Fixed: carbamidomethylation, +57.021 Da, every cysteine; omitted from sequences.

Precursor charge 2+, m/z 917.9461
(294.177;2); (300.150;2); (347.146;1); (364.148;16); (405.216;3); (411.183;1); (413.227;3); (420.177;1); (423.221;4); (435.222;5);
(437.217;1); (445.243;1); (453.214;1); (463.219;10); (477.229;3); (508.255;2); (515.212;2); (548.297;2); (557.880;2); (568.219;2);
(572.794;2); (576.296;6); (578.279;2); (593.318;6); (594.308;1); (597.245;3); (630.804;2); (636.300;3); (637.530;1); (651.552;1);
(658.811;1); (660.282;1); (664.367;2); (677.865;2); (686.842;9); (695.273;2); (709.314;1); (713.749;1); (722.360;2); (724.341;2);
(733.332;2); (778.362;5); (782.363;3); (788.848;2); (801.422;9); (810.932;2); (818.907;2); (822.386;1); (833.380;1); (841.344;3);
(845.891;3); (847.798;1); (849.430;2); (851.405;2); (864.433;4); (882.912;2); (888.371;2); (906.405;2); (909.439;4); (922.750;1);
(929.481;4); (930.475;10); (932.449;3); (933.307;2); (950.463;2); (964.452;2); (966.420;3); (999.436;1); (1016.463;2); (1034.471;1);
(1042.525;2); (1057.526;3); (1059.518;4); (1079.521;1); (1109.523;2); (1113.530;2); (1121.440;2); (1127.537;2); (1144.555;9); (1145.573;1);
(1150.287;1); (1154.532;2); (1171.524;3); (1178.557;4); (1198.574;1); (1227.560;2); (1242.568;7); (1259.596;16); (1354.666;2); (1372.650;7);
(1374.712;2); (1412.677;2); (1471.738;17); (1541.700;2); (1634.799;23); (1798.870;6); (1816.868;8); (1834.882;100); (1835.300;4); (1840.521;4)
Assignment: AEYVIDSQGAHAAVEFK
Assignment confidence: 99%
Other candidates: none close
Mods: none
Formula: C82H123N21O27
Mass error: -6.6 ppm
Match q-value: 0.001
Precursor neutral mass: 1833.878 Da
Stretches of unproven order: A1-E2, G9-A10, A13-V14, F16-K17
Explained peaks: precursor (1834.882) | y15 (1634.799) | y14 (1471.738) | y12 (1259.596) | b3 (364.148) | b4 (463.219) | y11 (1144.555) | y13 2+ (686.842) | y7 (801.422) | y13 (1372.650) | b12 (1242.568) | b5 (576.296) | y5 (593.318) | a4 (435.222) | b7 (778.362) | precursor-NH3 2+ (909.439) | y3 (423.221) | y9 (929.481) | y10 (1057.526) | b11 (1171.524) | y3-H2O (405.216) | y11-NH3 (1127.537) | y6 (664.367) | b8 (906.405) | y13-H2O (1354.666) | b14 (1412.677) | y2 (294.177) | b10-H2O (1016.463) | b11-NH3 (1154.532) | y11 2+ (572.794) | b15 (1541.700) | b10 (1034.471)

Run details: The enzyme used for digestion was trypsin. Instrument = timsTOF Pro.